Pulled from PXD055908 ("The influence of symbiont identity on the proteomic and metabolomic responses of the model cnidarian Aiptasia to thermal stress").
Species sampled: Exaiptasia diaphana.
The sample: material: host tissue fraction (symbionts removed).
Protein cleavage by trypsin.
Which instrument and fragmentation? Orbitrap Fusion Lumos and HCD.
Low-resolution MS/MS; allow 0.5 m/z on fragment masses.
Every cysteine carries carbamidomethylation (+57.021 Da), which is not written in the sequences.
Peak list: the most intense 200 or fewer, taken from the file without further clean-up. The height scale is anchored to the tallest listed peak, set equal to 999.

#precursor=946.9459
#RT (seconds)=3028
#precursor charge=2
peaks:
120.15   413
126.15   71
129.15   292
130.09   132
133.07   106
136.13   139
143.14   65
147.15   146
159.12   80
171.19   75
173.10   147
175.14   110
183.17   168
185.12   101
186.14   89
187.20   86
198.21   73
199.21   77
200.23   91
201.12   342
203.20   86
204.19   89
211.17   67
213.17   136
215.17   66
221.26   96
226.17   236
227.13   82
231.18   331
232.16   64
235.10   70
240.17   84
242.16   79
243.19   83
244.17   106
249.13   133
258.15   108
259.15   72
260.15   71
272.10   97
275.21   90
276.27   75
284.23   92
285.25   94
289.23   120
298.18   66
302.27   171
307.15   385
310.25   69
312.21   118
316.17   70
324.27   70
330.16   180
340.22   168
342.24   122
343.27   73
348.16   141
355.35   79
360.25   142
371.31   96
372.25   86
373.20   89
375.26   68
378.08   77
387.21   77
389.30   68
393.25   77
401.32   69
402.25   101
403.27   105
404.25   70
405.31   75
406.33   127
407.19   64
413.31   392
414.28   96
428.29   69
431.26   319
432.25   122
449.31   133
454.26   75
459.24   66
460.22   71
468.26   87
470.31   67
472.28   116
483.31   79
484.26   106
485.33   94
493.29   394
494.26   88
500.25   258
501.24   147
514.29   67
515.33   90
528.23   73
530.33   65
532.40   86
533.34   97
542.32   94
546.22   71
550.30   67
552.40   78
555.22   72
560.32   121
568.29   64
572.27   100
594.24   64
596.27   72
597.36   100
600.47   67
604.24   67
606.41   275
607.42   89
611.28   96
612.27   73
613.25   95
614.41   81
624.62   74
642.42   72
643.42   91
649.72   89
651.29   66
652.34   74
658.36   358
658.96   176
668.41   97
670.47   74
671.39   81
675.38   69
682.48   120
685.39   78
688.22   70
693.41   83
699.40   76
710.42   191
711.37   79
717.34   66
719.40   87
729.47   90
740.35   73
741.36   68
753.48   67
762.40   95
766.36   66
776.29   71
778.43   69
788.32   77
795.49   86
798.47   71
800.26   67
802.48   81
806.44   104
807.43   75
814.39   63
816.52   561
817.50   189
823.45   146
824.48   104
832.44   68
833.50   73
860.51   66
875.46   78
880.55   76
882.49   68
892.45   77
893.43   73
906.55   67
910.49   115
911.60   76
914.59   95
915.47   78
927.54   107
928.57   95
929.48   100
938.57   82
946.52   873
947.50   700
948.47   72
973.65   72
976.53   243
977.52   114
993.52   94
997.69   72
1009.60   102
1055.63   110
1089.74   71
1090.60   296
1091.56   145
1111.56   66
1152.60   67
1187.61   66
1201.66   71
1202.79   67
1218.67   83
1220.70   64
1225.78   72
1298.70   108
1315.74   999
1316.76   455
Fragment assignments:
  1315.74 y(11)
  816.52 y(7)
  1316.76 y(11) iso1
  120.15 immonium F
  493.29 y(4)
  307.15 y(2)
  658.36 y(11)(2+)
  201.12 b(2)
  431.26 b(4)-H2O
  1090.60 y(9)
  129.15 y(1)-H2O
  606.41 y(5)
  976.53 y(8)
  817.50 y(7) iso1
  330.16 b(3)-H2O
  183.17 b(2)-H2O
  173.10 a(2)
  147.15 y(1)
  1091.56 y(9) iso1
  348.16 b(3)
  449.31 b(4)
  406.33 y(3)
  432.25 b(4)-H2O iso1
  560.32 b(5)-H2O
  977.52 y(8) iso1
  1298.70 y(11)-NH3
  607.42 y(5) iso1
  494.26 y(4) iso1
  719.40 y(6)
  1218.67 y(10)
  798.47 y(7)-H2O
  1201.66 y(10)-NH3
  675.38 b(6)
  1202.79 y(10)-NH3 iso1
  550.30 a(5)
Top candidate: EAFTEPQNCPILSVCK
Estimated probability: 99%
Calculated mass: 1891.8808 Da
Intensity explained: 32%
Backbone bonds with an ion: 14 of 15
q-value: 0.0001
Species: Exaiptasia diaphana
Neutral mass: 1891.877 Da